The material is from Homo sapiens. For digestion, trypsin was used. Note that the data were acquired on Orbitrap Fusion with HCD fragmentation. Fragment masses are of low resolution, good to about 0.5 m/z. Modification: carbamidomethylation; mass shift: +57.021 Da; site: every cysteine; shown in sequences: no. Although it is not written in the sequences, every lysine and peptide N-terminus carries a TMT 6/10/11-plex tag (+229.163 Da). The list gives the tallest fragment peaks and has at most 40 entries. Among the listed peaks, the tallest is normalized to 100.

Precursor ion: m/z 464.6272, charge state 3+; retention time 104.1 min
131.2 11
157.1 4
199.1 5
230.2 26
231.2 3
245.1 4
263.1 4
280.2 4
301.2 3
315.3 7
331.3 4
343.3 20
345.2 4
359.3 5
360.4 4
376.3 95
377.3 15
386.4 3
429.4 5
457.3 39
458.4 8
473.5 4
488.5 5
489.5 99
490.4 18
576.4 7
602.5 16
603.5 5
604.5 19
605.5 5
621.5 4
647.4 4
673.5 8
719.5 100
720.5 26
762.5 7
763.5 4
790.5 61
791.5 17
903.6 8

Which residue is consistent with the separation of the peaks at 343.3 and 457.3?
Here the gap is 114.0, a match for asparagine (N) with its residue mass of 114.0.

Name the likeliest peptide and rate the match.
INFDALLK
Conf.: 0.99

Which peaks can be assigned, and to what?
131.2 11 ?
157.1 4 ?
199.1 5 ?
230.2 26 ?
231.2 3 ?
245.1 4 ?
263.1 4 ?
280.2 4 ?
301.2 3 ?
315.3 7 a1
331.3 4 ?
343.3 20 b1
345.2 4 ?
359.3 5 y1-NH3
360.4 4 ?
376.3 95 y1
377.3 15 y1 M+1
386.4 3 ?
429.4 5 a2
457.3 39 b2
458.4 8 b2 M+1
473.5 4 ?
488.5 5 ?
489.5 99 y2
490.4 18 y2 M+1
576.4 7 a3
602.5 16 y3
603.5 5 y3 M+1
604.5 19 b3
605.5 5 b3 M+1
621.5 4 ?
647.4 4 ?
673.5 8 y4
719.5 100 b4
720.5 26 b4 M+1
762.5 7 ?
763.5 4 ?
790.5 61 b5
791.5 17 b5 M+1
903.6 8 b6

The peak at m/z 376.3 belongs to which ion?
The signal at m/z 376.3 corresponds to y1, namely the last residue (K), charge 1+.

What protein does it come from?
Bax inhibitor 1 (TMBIM6, P55061), residues 8 to 15.

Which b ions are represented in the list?
b1, b2, b3, b4, b5 and b6.